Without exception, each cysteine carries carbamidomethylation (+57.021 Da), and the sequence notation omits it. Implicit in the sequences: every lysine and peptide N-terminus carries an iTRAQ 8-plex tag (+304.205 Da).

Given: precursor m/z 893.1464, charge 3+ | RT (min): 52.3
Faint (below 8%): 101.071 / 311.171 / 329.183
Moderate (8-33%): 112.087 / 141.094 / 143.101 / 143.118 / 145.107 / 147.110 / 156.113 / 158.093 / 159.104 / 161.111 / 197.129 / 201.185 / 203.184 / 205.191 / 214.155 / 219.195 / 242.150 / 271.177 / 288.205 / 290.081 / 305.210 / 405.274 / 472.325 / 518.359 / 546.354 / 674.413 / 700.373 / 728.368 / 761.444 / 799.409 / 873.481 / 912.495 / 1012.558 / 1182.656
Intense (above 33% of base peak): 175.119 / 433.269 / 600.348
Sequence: QIQSLTCEVDGLRGTNEALLR
Confidence: 0.90
PTMs: only the fixed ones
Backbone bonds with an ion: 9 of 20
Precursor neutral mass: 2676.417 Da
Residues whose order the peaks leave open: L5-D10, G11-R13, G14-E17, A18-L19
Annotated peaks:
- imm. Q, 101.071
- imm. R-NH3, 112.087
- y1-NH3+, 158.093
- y1+, 175.119
- internal IQ-CO, 214.155
- internal IQ, 242.150
- y2-NH3+, 271.177
- y2+, 288.205
- internal CE, 290.081
- intact tag, 305.210
- internal IQS-H2O, 311.171
- internal IQS, 329.183
- a1+, 405.274
- b1+, 433.269
- y4+, 472.325
- a2+, 518.359
- b2+, 546.354
- y11++, 600.348
- b3+, 674.413
- b4+, 761.444
- y8+, 873.481
- y9-NH3+, 1012.558
- y11-NH3+, 1182.656

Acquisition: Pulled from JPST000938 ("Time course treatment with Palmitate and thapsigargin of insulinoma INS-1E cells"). The origin of the sample is Rattus rattus. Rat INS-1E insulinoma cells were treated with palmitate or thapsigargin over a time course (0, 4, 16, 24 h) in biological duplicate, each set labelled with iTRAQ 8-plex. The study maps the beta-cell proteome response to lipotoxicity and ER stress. Sample details: material: INS-1E insulinoma cells; strain: INS-1E. The peptides come from proteins digested with trypsin. Instrument: LTQ Orbitrap Velos; fragmentation: HCD.